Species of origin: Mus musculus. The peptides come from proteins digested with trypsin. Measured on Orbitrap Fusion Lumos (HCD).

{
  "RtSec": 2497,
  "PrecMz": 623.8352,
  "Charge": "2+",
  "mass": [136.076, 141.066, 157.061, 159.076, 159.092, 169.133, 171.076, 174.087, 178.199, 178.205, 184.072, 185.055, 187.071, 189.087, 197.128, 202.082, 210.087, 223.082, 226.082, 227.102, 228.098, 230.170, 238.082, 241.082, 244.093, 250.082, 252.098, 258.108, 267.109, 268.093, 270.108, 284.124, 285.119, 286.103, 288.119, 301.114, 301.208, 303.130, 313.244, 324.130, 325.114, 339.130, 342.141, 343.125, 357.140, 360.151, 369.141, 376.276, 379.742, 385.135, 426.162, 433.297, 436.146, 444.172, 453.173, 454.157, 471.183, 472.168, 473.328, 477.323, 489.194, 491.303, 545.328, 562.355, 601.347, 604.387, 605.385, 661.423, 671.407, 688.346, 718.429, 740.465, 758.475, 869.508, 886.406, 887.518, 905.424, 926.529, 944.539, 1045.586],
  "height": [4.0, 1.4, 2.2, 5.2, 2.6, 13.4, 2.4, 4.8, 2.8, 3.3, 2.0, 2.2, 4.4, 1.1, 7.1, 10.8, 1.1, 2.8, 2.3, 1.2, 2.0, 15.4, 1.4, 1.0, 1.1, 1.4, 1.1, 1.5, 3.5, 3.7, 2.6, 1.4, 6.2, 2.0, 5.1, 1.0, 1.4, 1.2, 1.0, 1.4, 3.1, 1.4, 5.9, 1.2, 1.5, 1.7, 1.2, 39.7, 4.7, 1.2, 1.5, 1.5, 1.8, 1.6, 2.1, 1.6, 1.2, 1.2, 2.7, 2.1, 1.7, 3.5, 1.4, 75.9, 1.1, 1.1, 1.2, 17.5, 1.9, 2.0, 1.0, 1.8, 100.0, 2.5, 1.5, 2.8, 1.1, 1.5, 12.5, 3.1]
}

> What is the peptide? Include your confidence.
- NSTGEPVWK[TMT6plex] [0.99]

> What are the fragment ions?
141.066 (TG-18 internal) | 159.076 (TG internal) | 159.092 (W immonium) | 169.133 (PV-28 internal) | 171.076 (ST-18 internal) | 174.087 (a2) | 184.072 (b2-18) | 185.055 (b2-17) | 187.071 (GE internal) | 189.087 (ST internal) | 197.128 (PV internal) | 202.082 (b2) | 227.102 (EP internal) | 230.170 (tag ion) | 270.108 (TGE-18 internal) | 284.124 (GEP internal) | 285.119 (b3-18) | 286.103 (b3-17) | 288.119 (TGE internal) | 303.130 (b3) | 342.141 (b4-18) | 343.125 (b4-17) | 360.151 (b4) | 376.276 (y1) | 379.742 (y4^2) | 471.183 (b5-18) | 472.168 (b5-17) | 489.194 (b5) | 545.328 (y2-17) | 562.355 (y2) | 661.423 (y3) | 740.465 (y4-18) | 758.475 (y4) | 869.508 (y5-18) | 887.518 (y5) | 926.529 (y6-18) | 944.539 (y6) | 1045.586 (y7)

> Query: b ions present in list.
b2, b3, b4 and b5.